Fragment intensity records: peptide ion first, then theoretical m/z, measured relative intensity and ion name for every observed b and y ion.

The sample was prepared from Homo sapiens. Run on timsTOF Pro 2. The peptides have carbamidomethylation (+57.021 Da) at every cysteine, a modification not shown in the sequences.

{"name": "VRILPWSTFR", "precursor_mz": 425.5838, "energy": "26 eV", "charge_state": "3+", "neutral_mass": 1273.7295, "peakList": {"482.345": [100, "b4"],"256.177": [79, "b2"],"369.261": [66, "b3"],"510.267": [61, "y4"],"322.187": [47, "y2"],"696.346": [33, "y5"],"423.235": [28, "y3"],"852.509": [24, "b7"],"510.287": [10, "y8^2"],"579.398": [9, "b5"],"765.477": [9, "b6"]}}

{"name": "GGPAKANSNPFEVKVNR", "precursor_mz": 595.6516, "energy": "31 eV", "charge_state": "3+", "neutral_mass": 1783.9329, "peakList": {"797.390": [100, "b9"],"516.325": [86, "y4"],"744.436": [81, "y6"],"615.394": [78, "y5"],"596.315": [68, "b7"],"283.140": [51, "b4"],"988.557": [48, "y8"],"447.725": [47, "b10^2"],"342.177": [42, "b8^2"],"494.782": [40, "y8^2"],"595.320": [39, "y10^2"],"212.103": [37, "b3"],"411.235": [36, "b5"],"894.443": [31, "b10"],"446.256": [29, "y7^2"],"388.230": [25, "y3"],"551.804": [20, "y9^2"],"1102.600": [19, "y9"],"683.347": [18, "b8"],"308.200": [18, "y5^2"],"891.505": [18, "y7"],"1189.632": [16, "y10"],"482.272": [15, "b6"],"399.199": [9, "b9^2"],"687.860": [9, "y12^2"],"751.907": [8, "y13^2"],"1170.554": [8, "b12"],"1496.786": [7, "b15"]}}

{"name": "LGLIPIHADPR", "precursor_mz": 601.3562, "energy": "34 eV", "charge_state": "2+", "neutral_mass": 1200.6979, "peakList": {"284.197": [100, "b3"],"918.516": [48, "y8"],"272.172": [36, "y2"],"805.432": [28, "y7"],"708.379": [13, "y6"]}}

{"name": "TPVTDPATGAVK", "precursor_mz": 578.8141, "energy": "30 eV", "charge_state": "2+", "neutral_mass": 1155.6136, "peakList": {"643.377": [100, "y7"],"958.520": [77, "y10"],"399.224": [73, "b4"],"374.240": [65, "y4"],"514.251": [61, "b5"],"298.176": [58, "b3"],"859.452": [48, "y9"],"911.447": [32, "b10"],"475.287": [29, "y5"],"758.404": [27, "y8"],"1055.573": [25, "y11"]}}

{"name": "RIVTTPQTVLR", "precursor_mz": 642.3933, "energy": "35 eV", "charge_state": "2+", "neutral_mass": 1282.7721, "peakList": {"571.356": [100, "b5"],"796.468": [64, "b7"],"814.478": [48, "y7"],"713.430": [43, "y6"],"488.319": [16, "y4"],"1127.678": [16, "y10"]}}

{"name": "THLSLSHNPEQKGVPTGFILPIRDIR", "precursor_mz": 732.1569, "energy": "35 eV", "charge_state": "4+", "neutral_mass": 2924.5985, "peakList": {"965.992": [100, "b18^2"],"288.203": [95, "y2"],"777.462": [82, "y14^2"],"336.711": [80, "y5^2"],"715.363": [75, "b13^2"],"239.114": [74, "b2"],"699.417": [72, "y12^2"],"445.728": [55, "b8^2"],"650.890": [55, "y11^2"],"890.448": [52, "b8"],"841.509": [51, "y15^2"],"1018.586": [49, "y18^2"],"776.405": [43, "b7"],"686.852": [42, "b12^2"],"622.805": [35, "b11^2"],"769.468": [18, "y6"],"403.230": [17, "y3"],"600.367": [17, "y10^2"],"639.346": [17, "b6"],"764.897": [17, "b14^2"],"352.198": [15, "b3"],"892.458": [15, "b17^2"]}}